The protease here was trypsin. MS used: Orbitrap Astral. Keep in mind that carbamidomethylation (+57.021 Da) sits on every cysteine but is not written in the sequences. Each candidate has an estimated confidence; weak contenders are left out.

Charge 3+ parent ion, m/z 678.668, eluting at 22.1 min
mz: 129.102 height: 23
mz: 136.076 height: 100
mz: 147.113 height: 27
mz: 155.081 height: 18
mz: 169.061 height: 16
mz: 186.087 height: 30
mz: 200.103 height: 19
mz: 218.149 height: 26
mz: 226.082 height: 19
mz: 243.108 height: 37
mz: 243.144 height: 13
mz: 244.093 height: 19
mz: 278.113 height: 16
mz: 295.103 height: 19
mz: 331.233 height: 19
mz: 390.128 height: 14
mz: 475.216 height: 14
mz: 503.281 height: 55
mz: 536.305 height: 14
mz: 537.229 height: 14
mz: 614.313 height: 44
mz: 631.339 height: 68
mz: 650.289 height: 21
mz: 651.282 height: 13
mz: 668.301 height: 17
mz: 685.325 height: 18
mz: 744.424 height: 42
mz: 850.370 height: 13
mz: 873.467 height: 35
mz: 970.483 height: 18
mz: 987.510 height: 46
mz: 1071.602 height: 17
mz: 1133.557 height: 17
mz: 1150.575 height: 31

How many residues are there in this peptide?
It contains 19 residues.

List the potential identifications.
ANGSINQAQYNELQGDLAK
Est. probability: 99%

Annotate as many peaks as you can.
  147.113 y1
  218.149 y2
  331.233 y3
  503.281 y5
  631.339 y6
  744.424 y7
  873.467 y8
  987.510 y9
  1150.575 y10
  186.087 b2
  243.108 b3
  685.325 b7
  129.102 y1-H2O
  614.313 y6-NH3
  970.483 y9-NH3
  169.061 b2-NH3
  226.082 b3-NH3
  668.301 b7-NH3
  200.103 int. QA
  244.093 int. NE
  278.113 int. YN
  136.076 Imm-Y

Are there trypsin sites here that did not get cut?
None were missed.

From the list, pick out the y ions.
y1, y2, y3, y5, y6, y7, y8, y9 and y10.

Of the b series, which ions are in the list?
b2, b3 and b7.

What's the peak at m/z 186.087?
It is b2 at m/z 186.087: the first 2 residues (AN), charge 1+.